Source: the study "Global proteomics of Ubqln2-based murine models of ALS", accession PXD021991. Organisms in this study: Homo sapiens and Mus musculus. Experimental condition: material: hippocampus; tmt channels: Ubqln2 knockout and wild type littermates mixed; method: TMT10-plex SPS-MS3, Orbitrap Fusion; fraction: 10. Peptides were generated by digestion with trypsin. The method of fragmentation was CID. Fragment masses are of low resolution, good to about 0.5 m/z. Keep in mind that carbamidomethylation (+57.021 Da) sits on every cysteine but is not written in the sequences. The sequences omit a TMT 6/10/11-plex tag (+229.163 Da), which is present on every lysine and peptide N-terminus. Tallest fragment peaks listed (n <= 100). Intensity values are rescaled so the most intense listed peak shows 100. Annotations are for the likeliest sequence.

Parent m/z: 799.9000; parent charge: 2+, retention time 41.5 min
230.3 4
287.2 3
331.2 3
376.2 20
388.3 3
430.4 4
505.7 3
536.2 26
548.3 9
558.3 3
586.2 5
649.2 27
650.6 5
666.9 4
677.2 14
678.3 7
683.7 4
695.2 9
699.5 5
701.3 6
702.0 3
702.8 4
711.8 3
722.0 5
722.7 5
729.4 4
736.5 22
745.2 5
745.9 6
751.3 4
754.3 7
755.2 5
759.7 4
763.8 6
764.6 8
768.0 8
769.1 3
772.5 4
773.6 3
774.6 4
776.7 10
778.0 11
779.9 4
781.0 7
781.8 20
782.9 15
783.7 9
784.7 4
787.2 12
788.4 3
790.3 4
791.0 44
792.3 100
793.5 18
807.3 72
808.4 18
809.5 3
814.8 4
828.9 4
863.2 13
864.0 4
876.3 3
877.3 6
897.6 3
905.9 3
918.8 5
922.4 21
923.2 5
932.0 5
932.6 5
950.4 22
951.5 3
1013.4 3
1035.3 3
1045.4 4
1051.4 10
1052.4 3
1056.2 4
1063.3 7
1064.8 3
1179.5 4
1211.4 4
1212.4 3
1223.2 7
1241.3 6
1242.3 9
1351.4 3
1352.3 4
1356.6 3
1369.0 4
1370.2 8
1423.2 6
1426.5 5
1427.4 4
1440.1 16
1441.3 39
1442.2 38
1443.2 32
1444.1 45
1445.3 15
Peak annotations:
mz,ion
376.2,y1 +K
536.2,y2 +C
736.5,y4 +SL
807.3,y5 +A
922.4,y6 +D
1051.4,y7 +E
1211.4,y8 +C
287.2,b1 +G
388.3,b2 +T
548.3,b3 +C
677.2,b4 +E
792.3,b5 +D
863.2,b6 +A
950.4,b7 +S
1063.3,b8 +L
1045.4,b8-H2O
649.2,y3 or a4
791.0,p-H2O++
678.3,b4 iso1
808.4,y5 iso1
864.0,b6 iso1
923.2,y6 iso1
951.5,b7 iso1
1052.4,y7 iso1
1212.4,y8 iso1
Best candidate: GTCEDASLCK
Assignment confidence: high, 99%
Other candidates: none
Modifications: only the fixed ones; Calculated mass: 1597.7846 Da; Precursor error: +0.5 ppm; Cleavages seen: 9 of 9; Precursor neutral mass: 1597.785 Da